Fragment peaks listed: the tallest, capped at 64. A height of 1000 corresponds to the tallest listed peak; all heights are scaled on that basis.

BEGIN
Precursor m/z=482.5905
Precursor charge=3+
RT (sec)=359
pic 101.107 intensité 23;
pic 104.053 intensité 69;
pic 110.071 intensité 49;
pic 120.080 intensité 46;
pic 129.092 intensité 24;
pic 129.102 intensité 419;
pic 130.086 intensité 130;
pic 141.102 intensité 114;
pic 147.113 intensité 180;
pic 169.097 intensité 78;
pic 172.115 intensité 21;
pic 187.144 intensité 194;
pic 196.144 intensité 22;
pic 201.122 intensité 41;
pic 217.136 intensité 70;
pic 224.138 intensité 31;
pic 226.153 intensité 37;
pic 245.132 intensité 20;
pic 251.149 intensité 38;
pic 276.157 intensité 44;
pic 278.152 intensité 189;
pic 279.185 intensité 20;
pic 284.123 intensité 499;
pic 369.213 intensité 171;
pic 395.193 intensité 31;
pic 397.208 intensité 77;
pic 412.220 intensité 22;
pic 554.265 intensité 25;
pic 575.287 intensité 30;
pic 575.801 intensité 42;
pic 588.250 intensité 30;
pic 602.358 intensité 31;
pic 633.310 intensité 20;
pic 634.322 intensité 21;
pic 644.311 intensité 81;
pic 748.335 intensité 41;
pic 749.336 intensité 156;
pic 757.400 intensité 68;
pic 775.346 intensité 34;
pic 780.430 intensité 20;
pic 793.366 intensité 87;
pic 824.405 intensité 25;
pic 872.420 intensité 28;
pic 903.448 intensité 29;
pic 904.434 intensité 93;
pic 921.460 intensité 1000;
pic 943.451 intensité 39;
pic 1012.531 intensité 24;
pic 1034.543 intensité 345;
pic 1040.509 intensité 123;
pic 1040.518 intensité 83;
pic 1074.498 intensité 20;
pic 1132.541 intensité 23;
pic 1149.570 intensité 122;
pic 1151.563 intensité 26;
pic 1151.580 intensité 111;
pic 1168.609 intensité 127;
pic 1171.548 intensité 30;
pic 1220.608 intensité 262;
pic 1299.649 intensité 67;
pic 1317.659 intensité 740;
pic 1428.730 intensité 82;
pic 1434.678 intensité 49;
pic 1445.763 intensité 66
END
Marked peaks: 147.11 y1 +K, 278.15 y2 +M, 554.27 y4 +FE, 824.41 y6 +NR, 921.46 y7 +P, 1034.54 y8 +I, 1149.57 y9 +D, 575.29 y9(2+), 1220.61 y10 +A, 1317.66 y11 +P, 226.15 b2 +KP, 412.22 b4 +AD, 1168.61 b10, 1299.65 b11 +M, 129.10 y1-H2O, 130.09 y1-NH3, 903.45 y7-H2O, 904.43 y7-NH3, 1132.54 y9-NH3, 279.19 b3-H2O, 395.19 b4-NH3, 1151.58 b10-NH3, 575.80 b10-H2O(2+), 101.11 a1, 1445.76 parent, 141.10 int. PA-CO, 169.10 int. PA, 284.12 int. PAD, 397.21 int. PADI, 644.31 int. PNRFE, 104.05 imm(M), 120.08 imm(F)
Assignment: KPADIPNRFEMK
Confidence in the match: secure
Other candidates: n/a
PTMs: none | Precursor mass error: +0.0 ppm

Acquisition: Proteins were cut into peptides with trypsin. Which instrument? Orbitrap Fusion Lumos.